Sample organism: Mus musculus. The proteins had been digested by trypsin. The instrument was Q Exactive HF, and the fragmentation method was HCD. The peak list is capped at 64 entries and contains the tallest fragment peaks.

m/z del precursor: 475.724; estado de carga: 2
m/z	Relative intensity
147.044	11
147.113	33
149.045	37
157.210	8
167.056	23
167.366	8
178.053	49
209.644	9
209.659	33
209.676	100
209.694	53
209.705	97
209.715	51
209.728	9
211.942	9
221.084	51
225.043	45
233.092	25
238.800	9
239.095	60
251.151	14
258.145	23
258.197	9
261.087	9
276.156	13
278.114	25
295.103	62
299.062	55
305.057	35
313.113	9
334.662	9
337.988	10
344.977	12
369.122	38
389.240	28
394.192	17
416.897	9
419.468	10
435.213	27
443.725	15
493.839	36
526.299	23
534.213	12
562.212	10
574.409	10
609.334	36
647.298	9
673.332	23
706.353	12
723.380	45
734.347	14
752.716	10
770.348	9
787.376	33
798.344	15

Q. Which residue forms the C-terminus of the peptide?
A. Lysine, written K.

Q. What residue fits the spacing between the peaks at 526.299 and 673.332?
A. The separation is 147.033, consistent with methionine (M) with oxidation at residue mass 147.035.

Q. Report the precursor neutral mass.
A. 949.433 Da, from (m/z − 1.00728) × 2.

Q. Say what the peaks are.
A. [(147.11, "y1 +K"), (276.16, "y2 +E"), (389.24, "y3 +L"), (526.30, "y4 +H"), (673.33, "y5 +M[Oxidation]"), (787.38, "y6 +N"), (394.19, "y6(2+)"), (278.11, "b2 +YN"), (562.21, "b4 +M[Oxidation]H"), (258.15, "y2-18"), (609.33, "y5-64"), (723.38, "y6-64"), (770.35, "y6-17"), (261.09, "b2-17"), (534.21, "a4"), (443.73, "parent-64(2+)")]

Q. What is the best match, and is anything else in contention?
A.
* YNM[Oxidation]HLEK [0.99]

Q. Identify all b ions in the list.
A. b2 and b4.

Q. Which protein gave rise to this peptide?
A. Murinoglobulin-1 (Mug1, P28665), residues 1332 to 1338; it is shared, with other genes numbering 1.

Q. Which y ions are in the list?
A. y1, y2, y3, y4, y5 and y6.